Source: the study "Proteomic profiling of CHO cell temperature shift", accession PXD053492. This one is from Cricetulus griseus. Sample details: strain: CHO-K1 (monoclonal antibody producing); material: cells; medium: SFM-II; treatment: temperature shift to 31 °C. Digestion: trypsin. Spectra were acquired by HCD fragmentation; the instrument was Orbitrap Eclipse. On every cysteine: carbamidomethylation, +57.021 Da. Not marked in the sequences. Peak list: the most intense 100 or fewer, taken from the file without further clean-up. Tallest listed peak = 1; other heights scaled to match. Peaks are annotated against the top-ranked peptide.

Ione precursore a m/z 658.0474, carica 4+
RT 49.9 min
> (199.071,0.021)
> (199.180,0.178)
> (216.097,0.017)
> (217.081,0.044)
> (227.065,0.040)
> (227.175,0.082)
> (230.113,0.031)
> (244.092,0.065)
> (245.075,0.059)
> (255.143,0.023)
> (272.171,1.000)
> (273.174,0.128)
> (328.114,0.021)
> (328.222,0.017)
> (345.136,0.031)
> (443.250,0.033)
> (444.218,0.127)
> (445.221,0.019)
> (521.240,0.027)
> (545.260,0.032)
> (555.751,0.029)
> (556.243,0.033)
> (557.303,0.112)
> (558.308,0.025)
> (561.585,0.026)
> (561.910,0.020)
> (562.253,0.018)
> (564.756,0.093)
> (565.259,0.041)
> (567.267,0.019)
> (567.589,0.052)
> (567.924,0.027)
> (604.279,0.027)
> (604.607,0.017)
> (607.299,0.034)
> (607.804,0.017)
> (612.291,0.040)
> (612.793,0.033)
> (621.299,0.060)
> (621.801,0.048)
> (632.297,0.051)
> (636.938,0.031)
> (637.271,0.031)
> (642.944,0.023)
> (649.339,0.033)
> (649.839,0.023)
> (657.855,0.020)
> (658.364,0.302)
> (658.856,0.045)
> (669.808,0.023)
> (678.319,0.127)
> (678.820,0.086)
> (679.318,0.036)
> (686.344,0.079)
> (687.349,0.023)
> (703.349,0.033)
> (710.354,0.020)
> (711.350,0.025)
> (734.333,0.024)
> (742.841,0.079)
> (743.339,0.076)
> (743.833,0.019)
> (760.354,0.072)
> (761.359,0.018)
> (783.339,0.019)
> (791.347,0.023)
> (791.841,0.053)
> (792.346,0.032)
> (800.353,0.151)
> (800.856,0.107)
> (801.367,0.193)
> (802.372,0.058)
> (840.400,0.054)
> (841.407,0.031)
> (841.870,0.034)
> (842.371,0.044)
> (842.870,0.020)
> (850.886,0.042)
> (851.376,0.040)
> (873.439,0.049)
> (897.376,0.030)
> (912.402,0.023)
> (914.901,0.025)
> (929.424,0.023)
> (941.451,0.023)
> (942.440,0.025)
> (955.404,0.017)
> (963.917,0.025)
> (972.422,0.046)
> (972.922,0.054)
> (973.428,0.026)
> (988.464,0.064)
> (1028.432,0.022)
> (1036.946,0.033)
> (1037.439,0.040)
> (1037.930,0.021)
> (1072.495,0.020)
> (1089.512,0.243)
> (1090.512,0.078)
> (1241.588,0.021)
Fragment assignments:
int. DT-H2O: 199.07
int. NE-CO: 216.10
int. DT: 217.08
int. ED-H2O: 227.07
int. TQ: 230.11
int. NE: 244.09
int. ED: 245.08
y2-NH3: 255.14
y2: 272.17
y2 isotope: 273.17
int. DTQ: 345.14
y4: 444.22
y4 isotope: 445.22
b9 2+: 521.24
b10-H2O 2+: 555.75
b10-NH3 2+: 556.24
y5: 557.30
y5 isotope: 558.31
b10 2+: 564.76
b10 2+ isotope: 565.26
b15 3+: 567.59
b15 3+ isotope: 567.92
b5: 604.28
b11-H2O 2+: 612.29
b11-H2O 2+ isotope: 612.79
b11 2+: 621.30
b11 2+ isotope: 621.80
y17 3+: 642.94
b12-NH3 2+: 669.81
b12 2+: 678.32
b12 2+ isotope: 678.82
b12 2+ 2nd isotope: 679.32
y6: 686.34
y6 isotope: 687.35
b6: 703.35
b13-NH3 2+: 734.33
b13 2+: 742.84
b13 2+ isotope: 743.34
b14-H2O 2+: 791.35
b14-NH3 2+: 791.84
b14-NH3 2+ isotope: 792.35
b14 2+: 800.35
b14 2+ isotope: 800.86
y7: 801.37
y7 isotope: 802.37
b7: 840.40
b7 isotope: 841.41
b15-H2O 2+: 841.87
b15-NH3 2+: 842.37
b15-NH3 2+ isotope: 842.87
b15 2+: 850.89
y8-NH3: 912.40
b16 2+: 914.90
y8: 929.42
y17-NH3 2+: 955.40
y17 2+: 963.92
b17 2+: 972.42
b17 2+ isotope: 972.92
b17 2+ 2nd isotope: 973.43
b18-NH3 2+: 1028.43
b18 2+: 1036.95
b18 2+ isotope: 1037.44
b11: 1241.59
Match: KDTQMVHSNSLNEDTQDELGDPR [99%]
Molecular formula: C105H169N33O44S | Theoretical neutral mass: 2628.1722 Da | Matched intensity: 69% | Bond coverage: 15 of 22 | Observed mass: 2628.160 Da | Residues whose order the peaks leave open: K1-M5, S8-N9, G20-D21, P22-R23
Likely also present: LITDLQDQNQK/2 at m/z 658.34, with b2 227.18, b3 328.22, b4 443.25, y5 632.30, y6 760.35, y7 873.44, y8 988.46, y9 1089.51